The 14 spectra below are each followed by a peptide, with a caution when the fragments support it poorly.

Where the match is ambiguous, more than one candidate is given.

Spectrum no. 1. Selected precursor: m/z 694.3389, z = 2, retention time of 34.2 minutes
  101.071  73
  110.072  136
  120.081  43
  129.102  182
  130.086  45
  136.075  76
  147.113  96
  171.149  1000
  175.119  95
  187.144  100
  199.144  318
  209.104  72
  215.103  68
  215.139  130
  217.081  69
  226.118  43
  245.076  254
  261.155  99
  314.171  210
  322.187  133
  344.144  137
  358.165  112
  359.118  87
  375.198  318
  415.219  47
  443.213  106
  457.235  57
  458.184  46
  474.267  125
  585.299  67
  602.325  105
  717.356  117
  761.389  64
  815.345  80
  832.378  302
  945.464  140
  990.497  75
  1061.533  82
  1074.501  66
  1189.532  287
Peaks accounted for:
y1 +K: 147.113
y2 +N: 261.155
y3 +N: 375.198
y4 +V: 474.267
y5 +Q: 602.325
y6 +D: 717.356
y7 +D: 832.378
y8 +I: 945.464
y9 +E: 1074.501
y10 +D: 1189.532
b2 +VV: 199.144
b3 +D: 314.171
b4 +E: 443.213
y1-H2O: 129.102
y1-NH3: 130.086
y4-NH3: 457.235
y5-NH3: 585.299
y7-NH3: 815.345
a2: 171.149
a4: 415.219
int(VD): 215.103
int(DE-CO): 217.081
int(DE): 245.076
int(VDE): 344.144
int(DDQ): 359.118
int(DDQV): 458.184
imm. Q: 101.071
Candidate: VVDEIDDQVNNK
Confidence: 0.99

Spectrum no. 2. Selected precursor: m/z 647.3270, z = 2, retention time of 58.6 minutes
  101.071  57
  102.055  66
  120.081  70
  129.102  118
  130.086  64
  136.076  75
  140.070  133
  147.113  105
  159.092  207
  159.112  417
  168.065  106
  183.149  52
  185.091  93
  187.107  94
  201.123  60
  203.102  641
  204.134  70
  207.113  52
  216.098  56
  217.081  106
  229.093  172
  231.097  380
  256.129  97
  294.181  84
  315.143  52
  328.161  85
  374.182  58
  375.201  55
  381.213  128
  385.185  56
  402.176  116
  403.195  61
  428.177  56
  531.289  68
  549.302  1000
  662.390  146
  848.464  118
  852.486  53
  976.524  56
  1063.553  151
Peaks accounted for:
y1 +K: 147.113
y2 +F: 294.181
y3 +S: 381.213
y5 +PA: 549.302
y6 +I: 662.390
y7 +W: 848.464
y9 +GA: 976.524
y10 +S: 1063.553
b2 +TE: 231.097
y1-H2O: 129.102
y1-NH3: 130.086
y5-H2O: 531.289
b5-H2O: 428.177
a2: 203.102
int(SGA): 216.098
int(ES): 217.081
int(PAS): 256.129
int(GAW): 315.143
int(SGAW): 402.176
int(PASF): 403.195
imm. E: 102.055
imm. F: 120.081
imm. W: 159.092
Candidate: TESGAWIPASFK
Confidence: 0.99

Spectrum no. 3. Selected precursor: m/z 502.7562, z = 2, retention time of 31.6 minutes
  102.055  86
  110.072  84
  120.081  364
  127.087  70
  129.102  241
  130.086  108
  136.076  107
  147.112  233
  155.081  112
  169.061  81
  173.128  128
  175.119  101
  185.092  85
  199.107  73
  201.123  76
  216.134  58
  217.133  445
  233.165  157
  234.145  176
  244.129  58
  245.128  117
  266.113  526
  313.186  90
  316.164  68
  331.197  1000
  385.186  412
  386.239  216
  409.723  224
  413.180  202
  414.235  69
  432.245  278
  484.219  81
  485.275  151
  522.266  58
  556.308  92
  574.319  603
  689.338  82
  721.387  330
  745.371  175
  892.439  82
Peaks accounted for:
y1 +K: 147.112
y2 +S: 234.145
y3 +P: 331.197
y4 +T: 432.245
y6 +AA: 574.319
y7 +F: 721.387
y8(2+) +P: 409.723
y1-H2O: 129.102
y1-NH3: 130.086
y2-H2O: 216.134
y3-H2O: 313.186
y4-H2O: 414.235
y5-H2O: 485.275
y6-H2O: 556.308
b2-H2O: 169.061
b3-H2O: 266.113
b4-H2O: 413.180
b5-H2O: 484.219
a1: 102.055
int(GP-CO): 127.087
int(GP): 155.081
int(PS): 185.092
int(TP): 199.107
int(PF-CO): 217.133
int(AAT): 244.129
int(PF): 245.128
int(PFA): 316.164
imm. F: 120.081
Candidate: EGPFAATPSK
Confidence: 0.99

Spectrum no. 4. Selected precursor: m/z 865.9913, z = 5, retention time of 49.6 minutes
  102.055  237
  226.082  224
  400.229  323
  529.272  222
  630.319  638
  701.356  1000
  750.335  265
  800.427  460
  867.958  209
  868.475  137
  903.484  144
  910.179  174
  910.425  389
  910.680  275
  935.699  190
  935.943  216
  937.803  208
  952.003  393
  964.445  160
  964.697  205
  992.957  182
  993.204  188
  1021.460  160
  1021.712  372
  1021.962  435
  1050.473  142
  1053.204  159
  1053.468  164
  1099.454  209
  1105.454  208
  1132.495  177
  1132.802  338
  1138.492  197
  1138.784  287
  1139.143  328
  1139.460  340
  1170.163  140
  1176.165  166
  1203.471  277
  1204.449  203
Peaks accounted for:
y3 +QRP: 400.229
y4 +E: 529.272
y5 +T: 630.319
y6 +A: 701.356
y7 +V: 800.427
y16(2+): 867.958
y17(2+) +A: 903.484
y18(2+) +P: 952.003
b30(3+): 1105.454
b2-H2O: 226.082
b21-H2O(2+): 1203.471
a1: 102.055
Candidate: ENDNDTPRNDDDDDRPSPPEEPAAGPRDPEVLVATEQRP
Confidence: 0.90

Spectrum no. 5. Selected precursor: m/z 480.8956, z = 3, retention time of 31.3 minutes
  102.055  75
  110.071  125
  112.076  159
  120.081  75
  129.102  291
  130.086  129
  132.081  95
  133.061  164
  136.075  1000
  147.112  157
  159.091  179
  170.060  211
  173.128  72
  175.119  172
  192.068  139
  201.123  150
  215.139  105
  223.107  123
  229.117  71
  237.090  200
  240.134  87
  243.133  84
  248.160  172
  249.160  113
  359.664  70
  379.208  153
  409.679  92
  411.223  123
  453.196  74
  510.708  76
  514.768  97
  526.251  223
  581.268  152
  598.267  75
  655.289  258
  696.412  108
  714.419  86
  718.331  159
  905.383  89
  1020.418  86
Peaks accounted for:
y1 +K: 147.112
y2 +T: 248.160
y3 +Y: 411.223
y4 +D: 526.251
y1-H2O: 129.102
y1-NH3: 130.086
b6-NH3: 598.267
imm. E: 102.055
imm. Y: 136.075
imm. W: 159.091
Candidate: WKEGGGSNVDYTK
Confidence: 0.90

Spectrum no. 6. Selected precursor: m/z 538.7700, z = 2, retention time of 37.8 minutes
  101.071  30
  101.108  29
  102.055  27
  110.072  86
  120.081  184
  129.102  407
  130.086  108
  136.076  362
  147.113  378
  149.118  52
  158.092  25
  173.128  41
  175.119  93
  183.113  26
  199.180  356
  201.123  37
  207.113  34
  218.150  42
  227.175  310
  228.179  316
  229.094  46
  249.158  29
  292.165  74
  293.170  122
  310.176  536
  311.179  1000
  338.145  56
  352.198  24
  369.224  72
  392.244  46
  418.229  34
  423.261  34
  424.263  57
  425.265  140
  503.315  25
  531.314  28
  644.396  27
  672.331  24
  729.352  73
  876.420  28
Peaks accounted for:
y1 +R: 175.119
y3 +PP: 369.224
y6 +SSE: 672.331
y7 +G: 729.352
y8 +F: 876.420
b2 +LS: 201.123
y1-NH3: 158.092
y3-NH3: 352.198
b2-H2O: 183.113
a2: 173.128
imm. E: 102.055
imm. F: 120.081
Candidate: LSFGSSEPPR
Confidence: 0.90

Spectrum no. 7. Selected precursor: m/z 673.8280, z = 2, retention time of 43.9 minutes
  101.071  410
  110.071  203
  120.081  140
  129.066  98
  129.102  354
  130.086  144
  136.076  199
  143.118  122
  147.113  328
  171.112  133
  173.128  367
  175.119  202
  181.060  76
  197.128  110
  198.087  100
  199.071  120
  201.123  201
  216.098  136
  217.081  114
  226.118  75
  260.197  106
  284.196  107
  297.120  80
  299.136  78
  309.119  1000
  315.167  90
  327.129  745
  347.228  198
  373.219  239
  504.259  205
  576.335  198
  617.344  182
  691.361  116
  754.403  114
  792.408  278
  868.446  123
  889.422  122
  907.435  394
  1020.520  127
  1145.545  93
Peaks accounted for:
y1 +K: 147.113
y2 +I: 260.197
y3 +S: 347.228
y5 +TQ: 576.335
y6 +D: 691.361
y7 +T: 792.408
y8 +D: 907.435
y9 +L: 1020.520
b2 +(-17.03)-QS: 199.071
b3 +Q: 327.129
y1-H2O: 129.102
y1-NH3: 130.086
y8-H2O: 889.422
b2-H2O: 181.060
b3-H2O: 309.119
a3: 299.136
int(SI-CO): 173.128
int(SQ-H2O): 198.087
int(SI): 201.123
int(SQ): 216.098
int(DT): 217.081
imm. Q: 101.071
Candidate: (-17.03)-QSQLDTDTQSIK
Confidence: 0.99

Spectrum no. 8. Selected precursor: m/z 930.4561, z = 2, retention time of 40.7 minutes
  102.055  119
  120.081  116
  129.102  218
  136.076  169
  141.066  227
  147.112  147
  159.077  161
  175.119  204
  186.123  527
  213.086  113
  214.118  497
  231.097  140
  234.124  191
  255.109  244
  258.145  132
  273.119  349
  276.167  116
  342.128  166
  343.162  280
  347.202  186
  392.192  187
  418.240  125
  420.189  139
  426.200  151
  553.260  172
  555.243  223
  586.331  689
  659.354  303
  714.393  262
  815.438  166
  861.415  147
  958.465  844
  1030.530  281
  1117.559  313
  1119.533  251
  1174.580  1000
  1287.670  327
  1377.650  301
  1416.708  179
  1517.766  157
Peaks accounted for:
y1 +R: 175.119
y2 +T: 276.167
y3 +A: 347.202
y4 +A: 418.240
y6 +PA: 586.331
y8 +GA: 714.393
y9 +T: 815.438
y11 +TN: 1030.530
y12 +S: 1117.559
y13 +G: 1174.580
y14 +L: 1287.670
y15 +E: 1416.708
y16 +T: 1517.766
b2 +NV: 214.118
b3 +E: 343.162
b4-H2O: 426.200
b5-H2O: 555.243
a2: 186.123
int(TG-H2O): 141.066
int(TG): 159.077
int(ET-H2O): 213.086
int(ET): 231.097
int(NTG-H2O): 255.109
int(LGS): 258.145
int(NTG): 273.119
imm. E: 102.055
Candidate: NVETELGSTNTGAPAAATR
Confidence: 0.99

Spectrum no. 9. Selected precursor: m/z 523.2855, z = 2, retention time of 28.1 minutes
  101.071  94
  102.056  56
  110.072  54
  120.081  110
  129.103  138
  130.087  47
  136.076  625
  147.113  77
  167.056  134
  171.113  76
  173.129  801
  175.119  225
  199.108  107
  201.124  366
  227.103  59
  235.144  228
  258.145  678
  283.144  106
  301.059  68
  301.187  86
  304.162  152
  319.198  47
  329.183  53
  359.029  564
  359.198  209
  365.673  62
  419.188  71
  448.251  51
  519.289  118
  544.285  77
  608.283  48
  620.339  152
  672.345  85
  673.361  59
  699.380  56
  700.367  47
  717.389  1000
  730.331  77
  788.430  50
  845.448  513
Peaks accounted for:
y1 +R: 175.119
y4 +TAT: 448.251
y5 +A: 519.289
y6 +T: 620.339
y7 +P: 717.389
y7(2+): 359.198
y8 +A: 788.430
y9 +G: 845.448
b2 +SL: 201.124
b3 +G: 258.145
b4 +A: 329.183
y7-NH3: 700.367
a2: 173.129
a4: 301.187
int(LG): 171.113
int(PT): 199.108
Candidate: SLGAPTATATR
Confidence: 0.99

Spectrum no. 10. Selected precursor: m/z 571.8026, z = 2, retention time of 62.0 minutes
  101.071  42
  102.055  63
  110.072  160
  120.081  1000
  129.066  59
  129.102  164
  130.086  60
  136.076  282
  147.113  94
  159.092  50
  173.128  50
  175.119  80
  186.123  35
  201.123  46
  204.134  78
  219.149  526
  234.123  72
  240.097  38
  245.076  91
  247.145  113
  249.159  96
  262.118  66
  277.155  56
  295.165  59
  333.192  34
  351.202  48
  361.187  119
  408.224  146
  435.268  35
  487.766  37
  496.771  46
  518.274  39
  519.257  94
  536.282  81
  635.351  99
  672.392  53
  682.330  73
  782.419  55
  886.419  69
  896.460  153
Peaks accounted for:
y1 +K: 147.113
y8: 896.460
b2 +VF: 247.145
y1-H2O: 129.102
y1-NH3: 130.086
a2: 219.149
imm. E: 102.055
imm. F: 120.081
imm. Y: 136.076
Candidate: VFGYVMEGLK
Confidence: 0.60
Could also be: anything else (prob. 0.40)

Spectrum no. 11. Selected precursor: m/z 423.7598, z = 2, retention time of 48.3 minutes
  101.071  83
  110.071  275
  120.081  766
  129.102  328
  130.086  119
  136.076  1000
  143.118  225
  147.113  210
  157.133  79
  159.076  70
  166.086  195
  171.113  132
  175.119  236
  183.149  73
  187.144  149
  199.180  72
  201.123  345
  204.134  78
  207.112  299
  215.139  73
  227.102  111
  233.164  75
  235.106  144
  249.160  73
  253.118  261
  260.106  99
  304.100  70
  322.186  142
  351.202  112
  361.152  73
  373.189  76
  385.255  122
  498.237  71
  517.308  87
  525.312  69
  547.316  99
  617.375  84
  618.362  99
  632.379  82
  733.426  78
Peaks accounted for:
y1 +K: 147.113
y5: 632.379
y6 +T: 733.426
b2 +LT: 215.139
y1-H2O: 129.102
y1-NH3: 130.086
a2: 187.144
imm. Q: 101.071
Candidate: LTMQLIK
Confidence: 0.85
Could also be: anything else (prob. 0.15)

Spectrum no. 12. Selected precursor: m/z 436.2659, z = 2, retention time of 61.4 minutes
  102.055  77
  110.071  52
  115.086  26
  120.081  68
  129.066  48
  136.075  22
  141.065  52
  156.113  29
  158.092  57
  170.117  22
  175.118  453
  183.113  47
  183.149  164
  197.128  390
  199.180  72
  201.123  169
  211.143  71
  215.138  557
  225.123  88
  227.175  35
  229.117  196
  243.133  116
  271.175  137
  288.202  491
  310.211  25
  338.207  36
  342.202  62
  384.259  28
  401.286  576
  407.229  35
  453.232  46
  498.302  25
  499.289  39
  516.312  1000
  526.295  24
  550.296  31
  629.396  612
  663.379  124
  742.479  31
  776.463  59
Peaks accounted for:
y1 +R: 175.118
y2 +I: 288.202
y3 +I: 401.286
y4 +D: 516.312
y5 +L: 629.396
y6 +L: 742.479
b2 +EL: 243.133
y1-NH3: 158.092
y2-NH3: 271.175
y3-NH3: 384.259
y4-H2O: 498.302
y4-NH3: 499.289
b2-H2O: 225.123
b3-H2O: 338.207
b4-H2O: 453.232
a1: 102.055
a2: 215.138
int(LL-CO): 199.180
int(LD-CO): 201.123
int(LL): 227.175
int(LD): 229.117
int(LLD): 342.202
Candidate: ELLDIIR
Confidence: 0.70
Could also be: EIIDLLR (prob. 0.25)
I/L variants: identical fragment masses.

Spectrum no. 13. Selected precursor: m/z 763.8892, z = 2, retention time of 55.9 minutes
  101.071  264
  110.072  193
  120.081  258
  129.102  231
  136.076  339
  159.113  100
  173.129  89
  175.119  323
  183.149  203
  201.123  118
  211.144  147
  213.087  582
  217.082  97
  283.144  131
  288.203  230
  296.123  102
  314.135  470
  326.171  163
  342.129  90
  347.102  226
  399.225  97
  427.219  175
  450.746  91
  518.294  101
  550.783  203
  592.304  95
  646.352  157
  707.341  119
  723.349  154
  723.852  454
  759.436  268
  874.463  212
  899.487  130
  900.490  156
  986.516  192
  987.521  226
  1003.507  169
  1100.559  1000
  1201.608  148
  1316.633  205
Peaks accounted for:
y1 +R: 175.119
y2 +L: 288.203
y4 +TE: 518.294
y5 +Q: 646.352
y6 +I: 759.436
y7 +D: 874.463
y8 +E: 1003.507
y9 +P: 1100.559
y9(2+): 550.783
y10 +T: 1201.608
y11 +D: 1316.633
y12(2+) +P: 707.341
b2 +LP: 211.144
b3 +D: 326.171
b4 +T: 427.219
y10-H2O(2+): 592.304
a2: 183.149
a4: 399.225
int(PD): 213.087
int(DT): 217.082
int(PDT-H2O): 296.123
int(PDT): 314.135
int(PED): 342.129
imm. Q: 101.071
Candidate: LPDTPEDIQTELR
Confidence: 0.99

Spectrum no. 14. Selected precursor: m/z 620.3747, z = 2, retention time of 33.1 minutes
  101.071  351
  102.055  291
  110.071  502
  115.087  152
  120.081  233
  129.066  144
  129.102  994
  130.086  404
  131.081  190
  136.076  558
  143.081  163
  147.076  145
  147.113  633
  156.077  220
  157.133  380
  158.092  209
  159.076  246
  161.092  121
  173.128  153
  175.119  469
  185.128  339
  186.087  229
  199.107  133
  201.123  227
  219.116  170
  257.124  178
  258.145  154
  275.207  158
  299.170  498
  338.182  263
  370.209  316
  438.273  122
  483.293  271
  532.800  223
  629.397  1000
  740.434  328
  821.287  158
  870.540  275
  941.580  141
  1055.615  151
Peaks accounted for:
y1 +K: 147.113
y2 +K: 275.207
y6: 629.397
y8 +LQ: 870.540
y9 +A: 941.580
y10 +N: 1055.615
b2 +LA: 185.128
b3 +N: 299.170
b4 +A: 370.209
b5 +L: 483.293
y1-H2O: 129.102
y1-NH3: 130.086
y7-NH3: 740.434
a2: 157.133
int(AN-CO): 158.092
int(SI-CO): 173.128
int(AN): 186.087
int(SI): 201.123
int(ANA): 257.124
int(GSI): 258.145
imm. Q: 101.071
Candidate: LANALQPGSIKK
Confidence: 0.99

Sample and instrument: Biological source: Drosophila melanogaster. Proteins were cut into peptides with trypsin. MS/MS on Q Exactive, fragmentation by HCD.